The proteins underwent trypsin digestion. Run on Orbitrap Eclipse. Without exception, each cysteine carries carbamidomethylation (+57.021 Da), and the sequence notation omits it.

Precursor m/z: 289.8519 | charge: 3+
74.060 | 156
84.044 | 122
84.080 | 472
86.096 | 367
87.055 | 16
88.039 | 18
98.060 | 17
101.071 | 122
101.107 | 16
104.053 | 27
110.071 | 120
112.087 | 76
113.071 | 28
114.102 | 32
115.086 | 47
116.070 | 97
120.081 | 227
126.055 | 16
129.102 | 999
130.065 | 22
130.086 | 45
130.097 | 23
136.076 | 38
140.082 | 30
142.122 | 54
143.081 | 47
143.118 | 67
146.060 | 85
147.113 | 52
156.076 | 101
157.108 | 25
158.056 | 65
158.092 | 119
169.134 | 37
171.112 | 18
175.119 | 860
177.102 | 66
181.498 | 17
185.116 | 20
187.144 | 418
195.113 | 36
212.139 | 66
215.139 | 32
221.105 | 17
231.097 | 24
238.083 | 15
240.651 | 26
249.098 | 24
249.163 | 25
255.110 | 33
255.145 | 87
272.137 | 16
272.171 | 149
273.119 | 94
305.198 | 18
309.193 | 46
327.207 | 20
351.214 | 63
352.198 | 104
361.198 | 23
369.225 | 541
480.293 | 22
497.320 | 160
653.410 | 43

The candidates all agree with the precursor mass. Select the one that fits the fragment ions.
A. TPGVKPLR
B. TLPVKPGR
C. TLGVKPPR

TLGVKPPR (C). Matching b and y ions: 1 for A, 4 for B and 9 for C.

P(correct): 99%
Ions assigned: y1 (175.119), y2 (272.171), y3 (369.225), y3++ (185.116), y4 (497.320), y4++ (249.163), y6 (653.410), y6++ (327.207), b2 (215.139), y1-H2O (157.108), y1-NH3 (158.092), y2-NH3 (255.145), y3-H2O (351.214), y3-NH3 (352.198), y4-NH3 (480.293), y4-NH3++ (240.651), a1 (74.060), a2 (187.144), internal LG-CO (143.118), internal LG (171.112), internal PP (195.113), immonium K-NH3 (84.080), immonium L/I (86.096), immonium K (101.107), immonium R-NH3 (112.087)